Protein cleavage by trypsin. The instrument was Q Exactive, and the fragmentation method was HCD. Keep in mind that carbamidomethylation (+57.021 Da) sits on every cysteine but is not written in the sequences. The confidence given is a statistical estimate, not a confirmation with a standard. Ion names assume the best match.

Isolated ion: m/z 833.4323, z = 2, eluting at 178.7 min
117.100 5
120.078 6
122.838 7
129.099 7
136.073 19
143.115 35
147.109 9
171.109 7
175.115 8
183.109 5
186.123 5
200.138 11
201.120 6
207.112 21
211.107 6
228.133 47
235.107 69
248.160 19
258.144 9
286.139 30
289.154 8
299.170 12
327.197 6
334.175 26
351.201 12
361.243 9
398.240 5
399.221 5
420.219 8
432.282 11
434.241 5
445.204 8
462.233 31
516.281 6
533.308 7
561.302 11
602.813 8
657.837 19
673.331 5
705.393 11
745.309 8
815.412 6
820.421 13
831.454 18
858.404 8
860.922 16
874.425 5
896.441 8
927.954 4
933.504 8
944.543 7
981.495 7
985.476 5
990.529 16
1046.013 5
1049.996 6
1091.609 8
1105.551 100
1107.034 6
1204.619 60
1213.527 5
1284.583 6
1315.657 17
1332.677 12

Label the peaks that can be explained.
y2 +TK (248.16) | y3 +I (361.24) | y4 +A (432.28) | y6 +CL (705.39) | y7 +D (820.42) | y8 +L (933.50) | y9 +G (990.53) | y10 +N[Deamidated] (1105.55) | y11 +V (1204.62) | y11++ (602.81) | y12 +Q (1332.68) | b2 +YA (235.11) | b3 +V (334.18) | b4 +Q (462.23) | b5 +V (561.30) | y12-NH3 (1315.66) | y12-H2O++ (657.84) | b4-NH3 (445.20) | a2 (207.11) | a4 (434.24) | a5 (533.31) | VQ-CO internal (200.14) | VQ internal (228.13) | N[Deamidated]GL internal (286.14) | AVQ internal (299.17) | AVQV internal (398.24)

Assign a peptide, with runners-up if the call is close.
YAVQVN[Deamidated]GLDCLAITK
ID confidence: 99%

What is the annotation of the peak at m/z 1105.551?
The ion at m/z 1105.551 is y10, corresponding to the last 10 residues (NGLDCLAITK), charge 1+.

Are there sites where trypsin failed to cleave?
There are none.

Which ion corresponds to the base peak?
The annotation at m/z 1105.551 is y10, which stands for the last 10 residues (NGLDCLAITK), charge 1+.